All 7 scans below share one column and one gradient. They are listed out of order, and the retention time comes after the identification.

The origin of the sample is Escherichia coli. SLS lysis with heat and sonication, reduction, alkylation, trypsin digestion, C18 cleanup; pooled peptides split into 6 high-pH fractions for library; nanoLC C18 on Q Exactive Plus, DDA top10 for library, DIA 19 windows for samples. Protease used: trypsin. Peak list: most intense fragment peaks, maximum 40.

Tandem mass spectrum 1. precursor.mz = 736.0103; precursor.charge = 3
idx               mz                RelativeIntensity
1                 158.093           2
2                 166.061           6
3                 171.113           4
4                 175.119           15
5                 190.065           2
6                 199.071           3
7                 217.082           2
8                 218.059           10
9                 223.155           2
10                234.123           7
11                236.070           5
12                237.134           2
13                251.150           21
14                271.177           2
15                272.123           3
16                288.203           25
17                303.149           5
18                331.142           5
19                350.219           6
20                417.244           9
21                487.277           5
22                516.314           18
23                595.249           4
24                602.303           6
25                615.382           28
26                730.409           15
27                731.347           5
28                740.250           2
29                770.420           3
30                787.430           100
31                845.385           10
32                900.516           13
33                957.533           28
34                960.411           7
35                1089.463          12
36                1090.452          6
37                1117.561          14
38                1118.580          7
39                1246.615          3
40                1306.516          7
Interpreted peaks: {"175.119": "y1", "288.203": "y2", "417.244": "y3", "516.314": "y4", "615.382": "y5", "730.409": "y6", "787.430": "y7", "900.516": "y8", "957.533": "y9", "1117.561": "y10", "1246.615": "y11", "251.150": "b2", "350.219": "b3", "487.277": "b4", "602.303": "b5", "731.347": "b6", "845.385": "b7", "960.411": "b8", "1089.463": "b9", "1306.516": "b11", "158.093": "y1-NH3", "271.177": "y2-NH3", "223.155": "a2", "171.113": "GI internal", "190.065": "C[Carbamidomethyl]G-CO internal", "218.059": "C[Carbamidomethyl]G internal", "237.134": "HV internal", "272.123": "GDV internal", "331.142": "C[Carbamidomethyl]GI internal"}
Suggested sequence: LHVHDENN[Deamidated]EC[Carbamidomethyl]GIGDVVEIR
How sure: 90%
Alternative assignments: LHVHDEN[Deamidated]NEC[Carbamidomethyl]GIGDVVEIR, probability 10%
Same sequence; the site is what is uncertain.
RT: 43.0 min

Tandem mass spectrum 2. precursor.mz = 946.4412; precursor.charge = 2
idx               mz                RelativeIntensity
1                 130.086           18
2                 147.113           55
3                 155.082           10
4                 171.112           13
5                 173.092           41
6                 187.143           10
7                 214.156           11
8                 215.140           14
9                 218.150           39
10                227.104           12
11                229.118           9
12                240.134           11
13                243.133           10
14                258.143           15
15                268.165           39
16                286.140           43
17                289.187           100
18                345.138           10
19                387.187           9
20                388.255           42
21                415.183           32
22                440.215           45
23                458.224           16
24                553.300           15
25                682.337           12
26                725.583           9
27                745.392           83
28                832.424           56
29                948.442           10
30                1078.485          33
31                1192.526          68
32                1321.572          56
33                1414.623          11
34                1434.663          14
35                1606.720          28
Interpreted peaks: {"147.113": "y1", "218.150": "y2", "289.187": "y3", "388.255": "y4", "745.392": "y7", "832.424": "y8", "1078.485": "y10", "1192.526": "y11", "1321.572": "y12", "1434.663": "y13", "1606.720": "y15", "173.092": "b2", "458.224": "b5", "130.086": "y1-NH3", "155.082": "b2-H2O", "268.165": "b3-H2O", "440.215": "b5-H2O", "553.300": "b6-H2O", "682.337": "b7-H2O", "171.112": "GL internal", "187.143": "TI-CO internal", "215.140": "TI internal", "227.104": "PE internal", "229.118": "ID internal", "243.133": "LE internal", "286.140": "IDG internal", "387.187": "TIDG internal", "415.183": "DGLE internal"}
Suggested sequence: ATIDGLENMN[Deamidated]SPEMVAAK
How sure: 95%
RT: 51.1 min

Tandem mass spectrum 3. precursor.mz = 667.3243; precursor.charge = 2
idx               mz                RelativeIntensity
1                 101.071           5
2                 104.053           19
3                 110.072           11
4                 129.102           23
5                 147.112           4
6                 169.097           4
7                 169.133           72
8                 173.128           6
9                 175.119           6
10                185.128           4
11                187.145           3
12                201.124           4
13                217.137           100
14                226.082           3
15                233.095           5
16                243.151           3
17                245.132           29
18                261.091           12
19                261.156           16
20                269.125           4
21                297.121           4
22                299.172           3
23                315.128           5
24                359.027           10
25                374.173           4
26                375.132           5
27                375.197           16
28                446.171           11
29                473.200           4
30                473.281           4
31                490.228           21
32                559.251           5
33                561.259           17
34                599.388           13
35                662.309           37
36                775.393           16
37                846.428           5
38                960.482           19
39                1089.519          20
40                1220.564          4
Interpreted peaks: {"147.112": "y1", "261.156": "y2", "375.197": "y3", "490.228": "y4", "561.259": "y5", "662.309": "y6", "775.393": "y7", "846.428": "y8", "960.482": "y9", "1089.519": "y10", "1220.564": "y11", "245.132": "b2", "374.173": "b3", "559.251": "b5", "129.102": "y1-H2O", "473.200": "y4-NH3", "217.137": "a2", "185.128": "AL internal", "233.095": "ME-CO internal", "261.091": "ME internal", "297.121": "ENA-H2O internal", "299.172": "NAL internal", "315.128": "ENA internal", "375.132": "MEN internal", "446.171": "MENA internal", "104.053": "M immonium"}
Suggested sequence: IMENALTAN[Deamidated]NNK
How sure: 85%
Alternative assignments: IMENALTANN[Deamidated]NK, probability 15%
Same sequence; the site is what is uncertain.
RT: 27.2 min

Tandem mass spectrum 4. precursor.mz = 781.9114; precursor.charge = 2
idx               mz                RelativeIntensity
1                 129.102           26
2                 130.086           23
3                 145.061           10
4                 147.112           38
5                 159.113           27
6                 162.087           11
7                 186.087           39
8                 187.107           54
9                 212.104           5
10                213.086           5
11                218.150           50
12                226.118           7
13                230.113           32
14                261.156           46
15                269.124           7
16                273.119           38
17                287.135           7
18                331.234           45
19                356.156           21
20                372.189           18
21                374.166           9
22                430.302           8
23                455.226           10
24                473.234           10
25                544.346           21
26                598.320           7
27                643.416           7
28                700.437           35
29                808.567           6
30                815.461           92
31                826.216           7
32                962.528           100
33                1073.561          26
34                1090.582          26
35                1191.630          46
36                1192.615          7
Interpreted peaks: {"147.112": "y1", "218.150": "y2", "331.234": "y3", "430.302": "y4", "544.346": "y5", "643.416": "y6", "700.437": "y7", "815.461": "y8", "962.528": "y9", "1090.582": "y10", "1191.630": "y11", "187.107": "b2", "372.189": "b4", "473.234": "b5", "129.102": "y1-H2O", "130.086": "y1-NH3", "1073.561": "y10-NH3", "226.118": "b3-H2O", "455.226": "b5-H2O", "159.113": "a2", "145.061": "SG internal", "186.087": "GQ internal", "212.104": "QT-H2O internal", "230.113": "QT internal", "269.124": "GQT-H2O internal", "273.119": "SGQ internal", "287.135": "GQT internal", "374.166": "SGQT internal"}
Suggested sequence: VSGQTQFN[Deamidated]GVNVLAK
How sure: 99%
RT: 44.7 min

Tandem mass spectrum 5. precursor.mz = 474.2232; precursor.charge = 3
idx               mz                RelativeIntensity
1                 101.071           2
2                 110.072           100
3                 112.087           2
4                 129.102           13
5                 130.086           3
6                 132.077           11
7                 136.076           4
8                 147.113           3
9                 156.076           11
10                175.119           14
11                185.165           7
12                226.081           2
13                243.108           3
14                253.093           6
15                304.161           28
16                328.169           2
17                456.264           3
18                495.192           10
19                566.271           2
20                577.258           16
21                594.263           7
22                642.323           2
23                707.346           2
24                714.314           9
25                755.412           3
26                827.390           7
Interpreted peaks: {"175.119": "y1", "304.161": "y2", "577.258": "y5", "714.314": "y6", "827.390": "y7", "253.093": "b2", "495.192": "b5", "594.263": "b6", "707.346": "b7", "566.271": "a6", "243.108": "GGQ internal", "101.071": "Q immonium", "110.072": "H immonium", "112.087": "R-NH3 immonium"}
Suggested sequence: HN[Deamidated]GGQVIHSADER
How sure: 98%
RT: 13.6 min

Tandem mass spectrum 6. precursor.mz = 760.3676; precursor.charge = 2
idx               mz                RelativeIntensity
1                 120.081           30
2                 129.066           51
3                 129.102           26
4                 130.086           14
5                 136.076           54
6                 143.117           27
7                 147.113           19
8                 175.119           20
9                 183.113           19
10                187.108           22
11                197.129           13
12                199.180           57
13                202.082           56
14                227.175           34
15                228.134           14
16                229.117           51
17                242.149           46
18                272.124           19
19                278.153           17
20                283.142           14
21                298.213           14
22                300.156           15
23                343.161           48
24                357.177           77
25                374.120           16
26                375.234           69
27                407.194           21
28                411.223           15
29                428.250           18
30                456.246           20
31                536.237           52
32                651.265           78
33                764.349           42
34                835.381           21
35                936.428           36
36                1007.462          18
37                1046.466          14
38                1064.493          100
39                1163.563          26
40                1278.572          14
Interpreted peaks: {"147.113": "y1", "278.153": "y2", "407.194": "y3", "536.237": "y4", "651.265": "y5", "764.349": "y6", "835.381": "y7", "936.428": "y8", "1007.462": "y9", "1064.493": "y10", "1163.563": "y11", "129.066": "b2", "242.149": "b3", "357.177": "b4", "456.246": "b5", "129.102": "y1-H2O", "130.086": "y1-NH3", "428.250": "a5", "228.134": "VGA internal", "229.117": "LD internal", "272.124": "DVG internal", "300.156": "ALD internal", "343.161": "DVGA internal", "374.120": "N[Deamidated]EE internal"}
Suggested sequence: GALDVGATAIN[Deamidated]EEMK
How sure: 99%
RT: 45.5 min

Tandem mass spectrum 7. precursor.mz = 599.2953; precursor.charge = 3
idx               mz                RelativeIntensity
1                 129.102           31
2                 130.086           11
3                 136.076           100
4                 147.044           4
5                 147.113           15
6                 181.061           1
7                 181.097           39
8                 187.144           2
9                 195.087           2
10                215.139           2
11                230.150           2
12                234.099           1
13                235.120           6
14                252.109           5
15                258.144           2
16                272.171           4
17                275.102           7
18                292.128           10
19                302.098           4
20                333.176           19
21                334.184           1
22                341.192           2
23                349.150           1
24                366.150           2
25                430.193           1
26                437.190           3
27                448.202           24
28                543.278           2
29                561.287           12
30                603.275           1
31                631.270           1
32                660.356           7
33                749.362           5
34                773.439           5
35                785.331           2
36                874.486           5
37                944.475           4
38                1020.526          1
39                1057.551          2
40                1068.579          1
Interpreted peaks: {"147.113": "y1", "333.176": "y3", "448.202": "y4", "561.287": "y5", "660.356": "y6", "773.439": "y7", "874.486": "y8", "292.128": "b2", "349.150": "b3", "785.331": "b8", "129.102": "y1-H2O", "130.086": "y1-NH3", "258.144": "y2-H2O", "430.193": "y4-H2O", "543.278": "y5-H2O", "275.102": "b2-NH3", "187.144": "TL-CO internal", "195.087": "GH internal", "215.139": "TL internal", "252.109": "HN internal", "302.098": "N[Deamidated]GE internal", "366.150": "GGHN internal", "136.076": "Y immonium"}
Suggested sequence: YQGGHNAGHTLVIN[Deamidated]GEK
How sure: 99%
RT: 19.5 min